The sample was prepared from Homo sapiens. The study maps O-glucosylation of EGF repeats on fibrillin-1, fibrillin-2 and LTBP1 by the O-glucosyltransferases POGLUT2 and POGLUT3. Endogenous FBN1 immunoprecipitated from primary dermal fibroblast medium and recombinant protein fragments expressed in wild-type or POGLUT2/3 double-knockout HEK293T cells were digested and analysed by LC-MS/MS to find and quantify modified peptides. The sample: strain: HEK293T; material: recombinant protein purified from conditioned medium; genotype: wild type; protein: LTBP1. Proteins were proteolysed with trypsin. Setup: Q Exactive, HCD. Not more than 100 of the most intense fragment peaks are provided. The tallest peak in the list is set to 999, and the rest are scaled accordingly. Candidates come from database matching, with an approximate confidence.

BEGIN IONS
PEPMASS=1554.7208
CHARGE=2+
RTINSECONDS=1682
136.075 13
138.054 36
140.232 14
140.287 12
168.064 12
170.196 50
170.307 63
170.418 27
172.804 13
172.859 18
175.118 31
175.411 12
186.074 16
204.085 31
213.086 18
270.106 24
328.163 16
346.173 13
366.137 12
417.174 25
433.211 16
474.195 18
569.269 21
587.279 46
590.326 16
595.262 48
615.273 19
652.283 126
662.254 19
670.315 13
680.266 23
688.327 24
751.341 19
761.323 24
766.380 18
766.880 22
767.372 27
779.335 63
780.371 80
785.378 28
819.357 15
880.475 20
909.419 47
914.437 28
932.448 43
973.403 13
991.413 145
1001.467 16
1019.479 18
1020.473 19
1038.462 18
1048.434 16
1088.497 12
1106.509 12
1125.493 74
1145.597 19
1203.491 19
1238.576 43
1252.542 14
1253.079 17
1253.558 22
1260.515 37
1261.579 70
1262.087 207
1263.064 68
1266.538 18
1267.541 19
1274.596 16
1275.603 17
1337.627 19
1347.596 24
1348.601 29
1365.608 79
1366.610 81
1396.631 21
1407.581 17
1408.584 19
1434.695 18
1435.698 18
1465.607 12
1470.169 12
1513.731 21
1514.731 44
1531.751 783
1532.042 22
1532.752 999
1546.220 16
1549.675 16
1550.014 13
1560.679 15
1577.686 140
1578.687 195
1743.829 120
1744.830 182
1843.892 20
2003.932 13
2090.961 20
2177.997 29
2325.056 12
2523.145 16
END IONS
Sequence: IGFGPDPTFSSC(cam)VPDPPVISEEKGPC(cam)YR
How sure: 0.98
Mods: carbamidomethylation on C12 and carbamidomethylation on C26
Chemical formula: C138H206N34O44S2
Theoretical neutral mass: 3107.4369 Da
Precursor mass error: -3.2 ppm
Cleavages seen: 17 of 27
Source protein: Latent-transforming growth factor beta-binding protein 1 (LTBP1, Q14766)
Neutral mass: 3107.427 Da
Residues whose order the peaks leave open: I1-D6, P7-T8, P14-D15, P17-V18, P25-Y27
Peaks accounted for:
m/z 136.075: Y immonium
m/z 175.118: y(1)+
m/z 213.086: int(PD)
m/z 270.106: int(GPD)
m/z 328.163: int(PTF-H2O)
m/z 346.173: int(PTF)
m/z 417.174: int(FGPD)
m/z 569.269: b(6)-H2O+
m/z 587.279: b(6)+
m/z 595.262: y(4)+
m/z 652.283: y(5)+
m/z 680.266: int(PTFSSC(cam))
m/z 767.372: b(8)-H2O+
m/z 780.371: y(6)+
m/z 785.378: b(8)+
m/z 909.419: y(7)+
m/z 914.437: b(9)-H2O+
m/z 932.448: b(9)+
m/z 1001.467: b(10)-H2O+
m/z 1019.479: b(10)+
m/z 1038.462: y(8)+
m/z 1088.497: b(11)-H2O+
m/z 1106.509: b(11)+
m/z 1125.493: y(9)+
m/z 1238.576: y(10)+
m/z 1253.079: y(22)-NH3++
m/z 1261.579: y(22)++
m/z 1266.538: b(12)+
m/z 1267.541: b(12)+ M+1
m/z 1347.596: b(13)-H2O+
m/z 1348.601: b(13)-H2O+ M+1
m/z 1365.608: b(13)+
m/z 1366.610: b(13)+ M+1
m/z 1434.695: y(12)+
m/z 1435.698: y(12)+ M+1
m/z 1513.731: y(13)-H2O+
m/z 1514.731: y(13)-NH3+
m/z 1531.751: y(13)+
m/z 1532.752: y(13)+ M+1
m/z 1577.686: b(15)+
m/z 1578.687: b(15)+ M+1
m/z 1743.829: y(15)+
m/z 1744.830: y(15)+ M+1